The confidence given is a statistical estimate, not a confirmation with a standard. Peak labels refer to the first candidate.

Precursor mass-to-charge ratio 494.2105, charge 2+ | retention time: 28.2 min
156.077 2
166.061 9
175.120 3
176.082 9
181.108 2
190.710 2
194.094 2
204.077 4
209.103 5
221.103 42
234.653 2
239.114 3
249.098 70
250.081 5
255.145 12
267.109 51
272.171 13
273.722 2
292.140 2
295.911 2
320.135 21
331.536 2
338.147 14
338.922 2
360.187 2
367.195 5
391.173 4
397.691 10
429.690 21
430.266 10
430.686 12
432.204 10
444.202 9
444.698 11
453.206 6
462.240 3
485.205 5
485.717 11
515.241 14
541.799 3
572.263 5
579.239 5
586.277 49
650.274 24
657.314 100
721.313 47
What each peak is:
175.120 → y1+
272.171 → y2+
432.204 → y3+
579.239 → y4+
650.274 → y5+
721.313 → y6+
429.690 → y7++
267.109 → b2+
338.147 → b3+
255.145 → y2-NH3+
515.241 → y4-CH4SO+
586.277 → y5-CH4SO+
657.314 → y6-CH4SO+
397.691 → y7-CH4SO++
249.098 → b2-H2O+
320.135 → b3-H2O+
391.173 → b4-H2O+
239.114 → a2+
485.205 → prec-H2O++
181.108 → internal-HA-CO
209.103 → internal-HA
Leading candidate: EHAAM[+15.9949]C[+57.0215]PR [99%]
Calculated monoisotopic mass: 986.4062 Da
Precursor mass error: +0.2 ppm
Share of listed intensity explained: 75%
Backbone bonds with an ion: 7 of 7
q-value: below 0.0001
From protein: Aconitate hydratase A (B9G79_05435, A0A1Z3N6I1)
Position in protein: 646-653

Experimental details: Recorded for this sample: organism: Bdellovibrio bacteriovorus; material: cells; extract: whole cell extract; method: Q Exactive, HCD, 120 min gradient. The protein sample was treated with trypsin for digestion. MS2 fragmentation method: HCD.